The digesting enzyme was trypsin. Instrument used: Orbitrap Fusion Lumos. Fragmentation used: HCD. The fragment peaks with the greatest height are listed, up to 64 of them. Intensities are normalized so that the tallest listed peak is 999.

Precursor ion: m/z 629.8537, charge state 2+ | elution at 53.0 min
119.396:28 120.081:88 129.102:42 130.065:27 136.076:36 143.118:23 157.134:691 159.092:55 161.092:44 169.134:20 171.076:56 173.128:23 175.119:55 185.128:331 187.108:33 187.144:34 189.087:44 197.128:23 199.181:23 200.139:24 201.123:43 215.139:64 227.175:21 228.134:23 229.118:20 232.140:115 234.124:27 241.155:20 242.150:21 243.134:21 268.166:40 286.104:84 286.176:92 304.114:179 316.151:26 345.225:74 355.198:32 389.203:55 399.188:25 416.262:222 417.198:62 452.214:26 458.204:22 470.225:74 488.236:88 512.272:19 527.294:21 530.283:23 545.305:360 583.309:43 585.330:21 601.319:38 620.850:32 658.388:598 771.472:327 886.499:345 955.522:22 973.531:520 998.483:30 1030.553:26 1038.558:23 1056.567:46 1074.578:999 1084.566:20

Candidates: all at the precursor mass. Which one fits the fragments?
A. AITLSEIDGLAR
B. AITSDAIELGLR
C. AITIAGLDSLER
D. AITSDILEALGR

(D)
Matches (b and y ions) = 6 for A, 9 for B, 5 for C and 14 for D.

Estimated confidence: 99%
What each peak is:
175.119 → y1
232.140 → y2
345.225 → y3
416.262 → y4
545.305 → y5
658.388 → y6
771.472 → y7
886.499 → y8
973.531 → y9
1074.578 → y10
185.128 → b2
286.176 → b3
488.236 → b5
601.319 → b6
527.294 → y5-H2O
955.522 → y9-H2O
1056.567 → y10-H2O
585.330 → y11-H2O 2+
268.166 → b3-H2O
355.198 → b4-H2O
470.225 → b5-H2O
583.309 → b6-H2O
157.134 → a2
620.850 → prec-H2O 2+
161.092 → TS-CO internal
171.076 → TS-H2O internal
187.144 → IT-CO internal
189.087 → TS internal
197.128 → IT-H2O internal
199.181 → IL-CO internal
201.123 → DI-CO internal
215.139 → IT internal
227.175 → IL internal
229.118 → DI internal
242.150 → ALG internal
243.134 → LE internal
286.104 → TSD-H2O internal
304.114 → TSD internal
316.151 → SDI internal
417.198 → ITSD internal